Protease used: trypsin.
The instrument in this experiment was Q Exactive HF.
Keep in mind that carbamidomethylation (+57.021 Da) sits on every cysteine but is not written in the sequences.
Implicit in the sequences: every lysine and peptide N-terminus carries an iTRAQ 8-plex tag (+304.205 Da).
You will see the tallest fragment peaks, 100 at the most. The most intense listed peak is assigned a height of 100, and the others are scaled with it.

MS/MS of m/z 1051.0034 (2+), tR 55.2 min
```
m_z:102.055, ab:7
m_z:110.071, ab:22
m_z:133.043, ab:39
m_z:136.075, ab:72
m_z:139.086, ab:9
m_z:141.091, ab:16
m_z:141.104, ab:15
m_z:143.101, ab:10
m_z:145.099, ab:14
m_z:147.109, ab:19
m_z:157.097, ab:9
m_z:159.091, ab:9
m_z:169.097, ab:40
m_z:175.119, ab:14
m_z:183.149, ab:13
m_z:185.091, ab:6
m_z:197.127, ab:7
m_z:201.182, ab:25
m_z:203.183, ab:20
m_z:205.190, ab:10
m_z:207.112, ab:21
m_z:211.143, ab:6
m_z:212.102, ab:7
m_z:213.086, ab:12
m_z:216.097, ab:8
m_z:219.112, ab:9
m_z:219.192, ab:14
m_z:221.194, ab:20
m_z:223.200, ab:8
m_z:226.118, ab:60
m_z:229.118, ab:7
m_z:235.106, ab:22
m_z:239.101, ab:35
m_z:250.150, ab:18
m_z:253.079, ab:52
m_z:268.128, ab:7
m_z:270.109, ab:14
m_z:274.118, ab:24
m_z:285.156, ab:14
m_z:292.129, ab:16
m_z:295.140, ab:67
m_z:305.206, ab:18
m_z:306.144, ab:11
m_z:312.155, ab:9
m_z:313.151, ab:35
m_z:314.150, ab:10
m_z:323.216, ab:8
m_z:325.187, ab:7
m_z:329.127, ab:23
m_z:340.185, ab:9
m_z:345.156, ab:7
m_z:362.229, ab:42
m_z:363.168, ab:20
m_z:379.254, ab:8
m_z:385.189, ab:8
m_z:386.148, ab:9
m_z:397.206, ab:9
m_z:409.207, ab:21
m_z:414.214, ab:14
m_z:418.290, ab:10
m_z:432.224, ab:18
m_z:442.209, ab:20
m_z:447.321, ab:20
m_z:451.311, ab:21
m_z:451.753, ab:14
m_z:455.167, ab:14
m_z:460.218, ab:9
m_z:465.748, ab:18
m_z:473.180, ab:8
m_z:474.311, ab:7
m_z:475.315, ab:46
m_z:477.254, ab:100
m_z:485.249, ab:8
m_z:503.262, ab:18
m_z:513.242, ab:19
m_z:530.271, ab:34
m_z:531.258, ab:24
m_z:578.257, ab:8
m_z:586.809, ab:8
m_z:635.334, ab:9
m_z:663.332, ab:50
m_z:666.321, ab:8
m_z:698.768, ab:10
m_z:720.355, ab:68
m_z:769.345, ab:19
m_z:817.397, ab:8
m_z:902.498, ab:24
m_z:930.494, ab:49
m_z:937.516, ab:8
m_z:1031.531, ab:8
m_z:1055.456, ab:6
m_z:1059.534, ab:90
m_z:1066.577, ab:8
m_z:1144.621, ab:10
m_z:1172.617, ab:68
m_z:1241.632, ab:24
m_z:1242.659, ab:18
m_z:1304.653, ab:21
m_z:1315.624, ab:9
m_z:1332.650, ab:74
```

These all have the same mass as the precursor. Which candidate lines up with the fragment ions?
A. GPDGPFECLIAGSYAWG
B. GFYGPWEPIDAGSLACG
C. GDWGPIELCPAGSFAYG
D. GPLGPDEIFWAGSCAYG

Candidate C: GDWGPIELCPAGSFAYG.

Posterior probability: 0.99
Assignments: 477.25 (b2), 1059.53 (b7), 1332.65 (b9), 136.08 (Imm-Y), 1172.62 (b8), 720.36 (b4), 226.12 (int. PAG), 663.33 (b3), 930.49 (b6), 362.23 (b1), 133.04 (Imm-C(cam)), 239.10 (y2), 313.15 (int. PAGS), 902.50 (a6), 329.13 (int. CPA), 1304.65 (a9), 442.21 (int. LCPA), 769.35 (y8), 292.13 (y3-H2O), 306.14 (int. SFA), 1144.62 (a8), 635.33 (a3), 340.19 (int. PIE), 386.15 (int. CPAG), 460.22 (int. PAGSF), 159.09 (Imm-W), 397.21 (int. GPIE), 817.40 (b5), 216.10 (int. AGS), 102.06 (Imm-E)